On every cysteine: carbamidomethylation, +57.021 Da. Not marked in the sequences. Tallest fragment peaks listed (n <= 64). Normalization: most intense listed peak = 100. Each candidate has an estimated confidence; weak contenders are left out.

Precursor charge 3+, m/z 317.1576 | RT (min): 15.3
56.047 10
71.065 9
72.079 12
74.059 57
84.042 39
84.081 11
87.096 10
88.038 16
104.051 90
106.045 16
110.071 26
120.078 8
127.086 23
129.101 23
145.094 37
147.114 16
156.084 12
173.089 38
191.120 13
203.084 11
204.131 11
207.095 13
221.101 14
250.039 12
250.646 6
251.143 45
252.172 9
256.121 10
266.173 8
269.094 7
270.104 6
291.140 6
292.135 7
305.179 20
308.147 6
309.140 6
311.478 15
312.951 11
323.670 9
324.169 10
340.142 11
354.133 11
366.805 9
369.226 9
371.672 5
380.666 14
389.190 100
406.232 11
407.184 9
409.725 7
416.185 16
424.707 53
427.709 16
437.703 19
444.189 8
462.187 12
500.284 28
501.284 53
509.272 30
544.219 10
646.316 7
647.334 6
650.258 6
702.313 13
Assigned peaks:
* 147.11 = y1+ +K
* 74.06 = y1++
* 305.18 = y3+ +SA
* 509.27 = y5+ +GF
* 323.67 = y6++ +H
* 389.19 = y7++ +M
* 424.71 = y8++ +A
* 173.09 = b2+ +TA
* 221.10 = b4++ +MH
* 129.10 = y1-H2O+
* 145.09 = a2+
* 311.48 = precursor-NH3+++
* 203.08 = int(AM)
* 340.14 = int(AMH)
* 84.08 = K-NH3 immonium
* 104.05 = M immonium
* 110.07 = H immonium
* 120.08 = F immonium
Interpretation: TAMHGFSAK
P(correct): 98%
Could also be: none in contention
Mods: none; Monoisotopic mass: 948.4487 Da; Error: +2.3 ppm; Explained intensity: 49%; Bonds covered: 6 of 8; Residues whose order the peaks leave open: G5-F6, S7-A8

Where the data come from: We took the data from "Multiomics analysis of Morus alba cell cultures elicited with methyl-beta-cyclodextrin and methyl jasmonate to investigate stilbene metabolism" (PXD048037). Sample from Morus alba. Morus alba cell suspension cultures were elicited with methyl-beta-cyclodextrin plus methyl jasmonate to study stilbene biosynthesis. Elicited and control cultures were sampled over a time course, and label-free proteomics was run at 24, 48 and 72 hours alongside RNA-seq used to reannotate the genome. Recorded for this sample: material: suspension culture cells; extract: total protein, phenol extraction, tryptic digest. Cleaved with trypsin. Mass spectrometer 6550 iFunnel Q-TOF LC/MS, fragmentation CID.